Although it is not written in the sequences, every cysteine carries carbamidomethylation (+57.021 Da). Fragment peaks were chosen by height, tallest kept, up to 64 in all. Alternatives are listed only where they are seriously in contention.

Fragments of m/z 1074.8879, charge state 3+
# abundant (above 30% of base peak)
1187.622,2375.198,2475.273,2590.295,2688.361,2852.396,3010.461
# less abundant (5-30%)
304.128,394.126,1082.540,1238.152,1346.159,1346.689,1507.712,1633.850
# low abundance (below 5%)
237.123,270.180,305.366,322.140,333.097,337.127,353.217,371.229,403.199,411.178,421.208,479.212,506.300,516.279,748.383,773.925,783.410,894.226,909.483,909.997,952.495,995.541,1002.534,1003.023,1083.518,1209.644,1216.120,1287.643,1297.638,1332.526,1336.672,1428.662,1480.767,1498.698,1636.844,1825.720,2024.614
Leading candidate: LVGTYVDTPLCWAISTGSSRPEIASVSSLR, strong
Modifications: only the fixed ones
Elemental formula: C141H228N38O46S
Theoretical neutral mass: 3221.6391 Da
Precursor error: +0.9 ppm
Intensity explained: 64%
Residues whose order the peaks leave open: L1-V2, Y5-V6, P9-L10, A13-I14, T16-R30
Ions assigned: 270.180 b3; 304.128 internal GTY-H2O; 322.140 internal GTY; 353.217 b4-H2O; 371.229 b4; 421.208 internal VGTY; 479.212 internal TYVD; 516.279 b5-H2O; 748.383 b7; 773.925 y15²⁺; 909.483 y18²⁺; 1002.534 y19²⁺; 1082.540 y20²⁺; 1187.622 y22²⁺; 1238.152 y23²⁺; 1336.672 y25-NH3²⁺; 1633.850 y16; 2475.273 y23; 2590.295 y24; 2852.396 y26; 3010.461 y28

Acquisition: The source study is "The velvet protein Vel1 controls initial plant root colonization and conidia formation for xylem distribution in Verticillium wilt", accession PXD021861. Material from Verticillium dahliae JR2 was analysed. The sample: strain: JR2; material: mycelium; medium: potato dextrose medium; time: 72 h growth; extract: GFP-Trap affinity pull-down. The protease used was trypsin. MS used: Q Exactive HF. Fragment m/z values are singly charged equivalents where a charge could be assigned, and as recorded otherwise.